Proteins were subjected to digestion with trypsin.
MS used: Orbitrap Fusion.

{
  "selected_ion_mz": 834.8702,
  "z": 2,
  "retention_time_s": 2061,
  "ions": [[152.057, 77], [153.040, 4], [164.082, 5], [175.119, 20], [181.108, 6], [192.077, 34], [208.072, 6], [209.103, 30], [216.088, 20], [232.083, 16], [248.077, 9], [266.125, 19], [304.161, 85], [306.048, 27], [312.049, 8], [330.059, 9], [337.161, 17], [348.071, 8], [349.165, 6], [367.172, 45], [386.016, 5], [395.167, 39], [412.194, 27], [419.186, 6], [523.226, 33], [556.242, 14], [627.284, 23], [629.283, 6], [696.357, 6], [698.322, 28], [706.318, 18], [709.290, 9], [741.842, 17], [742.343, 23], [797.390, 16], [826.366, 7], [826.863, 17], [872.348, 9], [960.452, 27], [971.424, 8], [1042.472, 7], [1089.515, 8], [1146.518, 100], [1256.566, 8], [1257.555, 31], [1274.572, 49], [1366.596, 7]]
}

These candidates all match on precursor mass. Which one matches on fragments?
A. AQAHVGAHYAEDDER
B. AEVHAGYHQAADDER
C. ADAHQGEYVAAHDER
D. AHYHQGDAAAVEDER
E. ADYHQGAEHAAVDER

The peptide is ADAHQGEYVAAHDER (C). Ion matches (b and y): 3 for A, 3 for B, 18 for C, 4 for D and 6 for E.

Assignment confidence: confident
Fragment assignments:
1146.518 → y10
304.161 → y2
1274.572 → y11
367.172 → a4
395.167 → b4
523.226 → b5
1257.555 → y11-NH3
209.103 → internal AH
698.322 → y6
960.452 → y8
742.343 → y13^2+i
627.284 → y5
175.119 → y1
266.125 → internal HQ
706.318 → y12^2
337.161 → internal AHQ
741.842 → y13^2
797.390 → y7
556.242 → y4
872.348 → b8
709.290 → b7
971.424 → b9
1256.566 → y11-H2O
1042.472 → b10
826.366 → precursor-NH3^2
629.283 → y11-NH3^2
181.108 → internal AH-CO
419.186 → y3